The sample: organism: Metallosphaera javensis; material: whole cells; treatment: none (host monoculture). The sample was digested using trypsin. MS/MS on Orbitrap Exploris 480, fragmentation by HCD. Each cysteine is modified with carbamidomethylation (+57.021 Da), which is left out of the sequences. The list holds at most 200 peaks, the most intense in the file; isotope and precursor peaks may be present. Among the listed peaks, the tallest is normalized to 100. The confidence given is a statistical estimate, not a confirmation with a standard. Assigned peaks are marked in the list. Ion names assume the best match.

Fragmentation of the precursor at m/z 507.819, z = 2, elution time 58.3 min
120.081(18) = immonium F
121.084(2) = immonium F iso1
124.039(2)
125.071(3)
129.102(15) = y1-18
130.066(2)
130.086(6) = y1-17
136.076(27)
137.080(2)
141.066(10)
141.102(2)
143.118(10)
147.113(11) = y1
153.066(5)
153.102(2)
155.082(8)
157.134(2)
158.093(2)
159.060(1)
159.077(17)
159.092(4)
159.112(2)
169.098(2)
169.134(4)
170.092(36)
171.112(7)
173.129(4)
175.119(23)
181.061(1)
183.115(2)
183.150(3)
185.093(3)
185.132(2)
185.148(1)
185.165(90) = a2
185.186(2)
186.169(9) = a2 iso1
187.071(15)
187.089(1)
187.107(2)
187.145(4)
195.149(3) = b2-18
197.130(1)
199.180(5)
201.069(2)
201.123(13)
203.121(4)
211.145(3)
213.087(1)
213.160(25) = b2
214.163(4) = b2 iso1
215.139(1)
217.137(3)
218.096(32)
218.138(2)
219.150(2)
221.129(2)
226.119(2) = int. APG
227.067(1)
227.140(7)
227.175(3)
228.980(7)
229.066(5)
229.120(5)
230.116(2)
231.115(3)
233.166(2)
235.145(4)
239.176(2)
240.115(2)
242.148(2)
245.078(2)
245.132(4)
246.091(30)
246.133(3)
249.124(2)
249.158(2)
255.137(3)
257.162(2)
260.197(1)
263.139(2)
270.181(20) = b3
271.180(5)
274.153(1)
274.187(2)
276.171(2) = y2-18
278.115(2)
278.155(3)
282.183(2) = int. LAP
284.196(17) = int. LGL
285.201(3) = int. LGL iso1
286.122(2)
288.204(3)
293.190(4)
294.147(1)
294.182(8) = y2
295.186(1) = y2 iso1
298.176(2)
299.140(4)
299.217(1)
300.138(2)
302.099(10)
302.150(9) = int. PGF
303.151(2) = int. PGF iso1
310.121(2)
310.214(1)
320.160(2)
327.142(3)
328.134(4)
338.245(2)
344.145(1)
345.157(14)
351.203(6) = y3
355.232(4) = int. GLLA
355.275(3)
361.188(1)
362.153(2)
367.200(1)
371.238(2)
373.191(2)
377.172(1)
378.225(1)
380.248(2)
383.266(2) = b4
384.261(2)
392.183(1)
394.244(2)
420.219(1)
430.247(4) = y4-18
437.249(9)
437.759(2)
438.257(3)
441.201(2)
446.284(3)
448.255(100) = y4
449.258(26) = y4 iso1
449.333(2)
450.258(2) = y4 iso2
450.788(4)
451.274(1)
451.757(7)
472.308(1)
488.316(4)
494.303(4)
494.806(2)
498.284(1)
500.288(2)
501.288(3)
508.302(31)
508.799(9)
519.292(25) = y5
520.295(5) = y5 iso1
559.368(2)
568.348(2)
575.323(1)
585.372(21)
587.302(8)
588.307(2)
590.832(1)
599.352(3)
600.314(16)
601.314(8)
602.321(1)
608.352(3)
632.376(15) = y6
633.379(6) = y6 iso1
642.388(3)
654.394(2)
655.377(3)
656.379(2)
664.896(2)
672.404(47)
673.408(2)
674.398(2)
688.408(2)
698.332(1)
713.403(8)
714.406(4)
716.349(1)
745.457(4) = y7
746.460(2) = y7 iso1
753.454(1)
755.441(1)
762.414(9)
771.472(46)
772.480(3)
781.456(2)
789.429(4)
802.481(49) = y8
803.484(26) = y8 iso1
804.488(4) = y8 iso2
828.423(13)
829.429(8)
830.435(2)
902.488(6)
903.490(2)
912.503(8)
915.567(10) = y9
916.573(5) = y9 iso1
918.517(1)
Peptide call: VLGLLAPGFK
Estimated confidence: 99%
Theoretical neutral mass: 1013.6274 Da
Intensity explained: 40%
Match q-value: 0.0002
Measured neutral mass: 1013.623 Da